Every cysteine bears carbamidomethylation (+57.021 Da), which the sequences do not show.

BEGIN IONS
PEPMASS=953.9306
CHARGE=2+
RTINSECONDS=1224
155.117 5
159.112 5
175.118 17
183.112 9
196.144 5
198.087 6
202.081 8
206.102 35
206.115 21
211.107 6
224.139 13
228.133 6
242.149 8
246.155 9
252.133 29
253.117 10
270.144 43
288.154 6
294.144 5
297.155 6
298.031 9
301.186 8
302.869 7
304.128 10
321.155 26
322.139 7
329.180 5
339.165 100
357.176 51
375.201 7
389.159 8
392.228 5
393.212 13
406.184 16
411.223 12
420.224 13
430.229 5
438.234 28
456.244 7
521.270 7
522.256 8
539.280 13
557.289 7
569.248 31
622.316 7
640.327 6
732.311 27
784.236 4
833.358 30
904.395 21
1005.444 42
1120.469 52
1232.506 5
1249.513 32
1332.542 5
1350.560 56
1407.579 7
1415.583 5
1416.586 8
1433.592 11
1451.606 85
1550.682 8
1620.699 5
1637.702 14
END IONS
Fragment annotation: 175.118 -> y1 +R, 246.155 -> y2 +A, 406.184 -> y3 +C, 569.248 -> y4 +Y, 732.311 -> y5 +Y, 833.358 -> y6 +T, 904.395 -> y7 +A, 1005.444 -> y8 +T, 1120.469 -> y9 +D, 1249.513 -> y10 +E, 1350.560 -> y11 +T, 1451.606 -> y12 +T, 1550.682 -> y13 +V, 1637.702 -> y14 +S, 270.144 -> b2 +(ac)-LN, 357.176 -> b3 +S, 456.244 -> b4 +V, 557.289 -> b5 +T, 389.159 -> y3-NH3, 1332.542 -> y11-H2O, 1433.592 -> y12-H2O, 252.133 -> b2-H2O, 253.117 -> b2-NH3, 339.165 -> b3-H2O, 438.234 -> b4-H2O, 539.280 -> b5-H2O, 640.327 -> b6-H2O, 242.149 -> a2, 329.180 -> a3, 202.081 -> int. NS, 288.154 -> int. SVT
Hits:
* (ac)-LNSVTTEDTATYYCAR (0.75)
Precursor neutral mass: 1905.847 Da

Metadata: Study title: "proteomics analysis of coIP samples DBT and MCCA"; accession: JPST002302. Species sampled: Mus musculus. Experimental condition: genotype: wild type; treatment: IgG control pull-down. enzyme=trypsin. Spectra from Q Exactive, fragmentation method HCD.